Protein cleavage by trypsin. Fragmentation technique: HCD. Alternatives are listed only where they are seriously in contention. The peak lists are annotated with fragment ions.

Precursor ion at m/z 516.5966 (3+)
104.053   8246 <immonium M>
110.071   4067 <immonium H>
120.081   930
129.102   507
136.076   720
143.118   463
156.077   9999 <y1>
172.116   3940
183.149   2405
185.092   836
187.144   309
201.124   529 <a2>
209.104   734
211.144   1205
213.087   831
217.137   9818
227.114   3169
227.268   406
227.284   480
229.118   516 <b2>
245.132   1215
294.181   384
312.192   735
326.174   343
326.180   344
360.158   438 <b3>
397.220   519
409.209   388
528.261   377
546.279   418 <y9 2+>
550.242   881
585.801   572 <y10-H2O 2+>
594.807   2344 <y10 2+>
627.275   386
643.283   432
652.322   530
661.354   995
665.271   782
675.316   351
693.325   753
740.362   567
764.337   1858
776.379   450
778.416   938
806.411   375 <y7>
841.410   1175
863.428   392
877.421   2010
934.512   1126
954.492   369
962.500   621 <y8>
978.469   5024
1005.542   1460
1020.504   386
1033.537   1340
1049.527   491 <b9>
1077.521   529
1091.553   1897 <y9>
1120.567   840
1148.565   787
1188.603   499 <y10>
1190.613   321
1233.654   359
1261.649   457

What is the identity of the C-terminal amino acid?
Histidine, i.e. H.

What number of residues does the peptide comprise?
It contains 13 residues.

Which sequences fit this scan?
EVMPERGIHTLEH
ID confidence: 85%
Other candidates: EVMPERIGHTLEH (5%)
These differ by one swap of neighbours.

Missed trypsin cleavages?
1 missed, following R6.